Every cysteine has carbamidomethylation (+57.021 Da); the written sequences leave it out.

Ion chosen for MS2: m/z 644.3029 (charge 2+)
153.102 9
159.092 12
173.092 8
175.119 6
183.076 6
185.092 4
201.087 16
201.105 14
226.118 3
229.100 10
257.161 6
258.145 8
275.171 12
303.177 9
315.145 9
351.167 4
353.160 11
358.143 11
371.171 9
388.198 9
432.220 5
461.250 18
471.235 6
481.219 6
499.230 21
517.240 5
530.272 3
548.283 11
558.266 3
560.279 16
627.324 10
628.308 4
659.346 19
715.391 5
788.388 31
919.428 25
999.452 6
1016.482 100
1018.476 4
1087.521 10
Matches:
1. EAAPMEVQEQR: 0.99
Modifications: none | Formula: C52H86N16O20S | Precursor mass error: -1.0 ppm | Bond coverage: 9 of 10 | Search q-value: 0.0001 | From protein: RRM domain-containing protein (rbmx-2, Q18318)
Identified fragments: {"1016.482": "y8", "788.388": "y6", "919.428": "y7", "659.346": "y5", "201.087": "b2", "560.279": "y4", "201.105": "internal PM-CO", "358.143": "internal PME", "1087.521": "y9", "229.100": "internal PM", "303.177": "y2", "371.171": "internal AAPM", "173.092": "a2", "999.452": "y8-NH3", "183.076": "b2-H2O", "175.119": "y1", "432.220": "y3", "351.167": "b4-H2O"}

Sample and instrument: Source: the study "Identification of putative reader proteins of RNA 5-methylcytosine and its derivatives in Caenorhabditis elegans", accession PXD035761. Sample organism: Caenorhabditis elegans. The enzyme used for digestion was trypsin. MS/MS acquired on Q Exactive. Multiply charged fragments may be listed at their singly charged m/z, since the data were charge-deconvoluted.